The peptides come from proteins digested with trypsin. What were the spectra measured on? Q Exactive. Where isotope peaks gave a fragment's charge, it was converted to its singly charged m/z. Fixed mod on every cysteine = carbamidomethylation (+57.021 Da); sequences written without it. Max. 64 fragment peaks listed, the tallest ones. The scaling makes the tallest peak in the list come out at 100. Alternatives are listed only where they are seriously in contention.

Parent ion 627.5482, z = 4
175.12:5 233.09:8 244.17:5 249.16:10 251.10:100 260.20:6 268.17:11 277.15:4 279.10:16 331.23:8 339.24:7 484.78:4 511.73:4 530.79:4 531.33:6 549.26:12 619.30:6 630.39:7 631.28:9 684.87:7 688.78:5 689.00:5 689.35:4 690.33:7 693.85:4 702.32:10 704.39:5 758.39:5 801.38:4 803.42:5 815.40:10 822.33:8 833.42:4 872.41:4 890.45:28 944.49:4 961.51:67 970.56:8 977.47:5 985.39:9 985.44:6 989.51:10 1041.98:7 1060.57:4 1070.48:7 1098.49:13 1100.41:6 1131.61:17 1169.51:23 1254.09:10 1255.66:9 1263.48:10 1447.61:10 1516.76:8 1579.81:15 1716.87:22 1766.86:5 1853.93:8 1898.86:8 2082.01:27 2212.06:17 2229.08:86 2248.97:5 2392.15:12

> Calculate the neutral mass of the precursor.
With 1.00728 as the proton mass, (m/z − 1.00728) × 4 = 2506.164 Da.

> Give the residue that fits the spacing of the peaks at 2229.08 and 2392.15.
The step is 163.07; tyrosine (Y) has residue mass 163.06 and matches it.

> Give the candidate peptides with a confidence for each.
{"DYFNNHHGDYLAVPFRDDALK": "high, 99%"}

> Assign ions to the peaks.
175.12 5 unknown
233.09 8 unknown
244.17 5 unknown
249.16 10 internal YL-CO
251.10 100 a2
260.20 6 y2
268.17 11 internal AVP
277.15 4 internal YL
279.10 16 b2
331.23 8 y3
339.24 7 unknown
484.78 4 unknown
511.73 4 unknown
530.79 4 y9(2+)
531.33 6 unknown
549.26 12 unknown
619.30 6 unknown
630.39 7 unknown
631.28 9 internal PFRDD
684.87 7 unknown
688.78 5 b11(2+)
689.00 5 unknown
689.35 4 unknown
690.33 7 unknown
693.85 4 unknown
702.32 10 internal PFRDDA
704.39 5 y12(2+)
758.39 5 unknown
801.38 4 unknown
803.42 5 unknown
815.40 10 unknown
822.33 8 unknown
833.42 4 unknown
872.41 4 unknown
890.45 28 unknown
944.49 4 unknown
961.51 67 y8
970.56 8 unknown
977.47 5 unknown
985.39 9 b8
985.44 6 unknown
989.51 10 unknown
1041.98 7 unknown
1060.57 4 y9
1070.48 7 unknown
1098.49 13 unknown
1100.41 6 b9
1131.61 17 y10
1169.51 23 unknown
1254.09 10 prec(2+)
1255.66 9 unknown
1263.48 10 b10
1447.61 10 b12
1516.76 8 unknown
1579.81 15 y14
1716.87 22 y15
1766.86 5 unknown
1853.93 8 y16
1898.86 8 unknown
2082.01 27 y18
2212.06 17 y19-NH3
2229.08 86 y19
2248.97 5 unknown
2392.15 12 y20

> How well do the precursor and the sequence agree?
The calculated m/z is 627.5489, so the error is -1.1 ppm.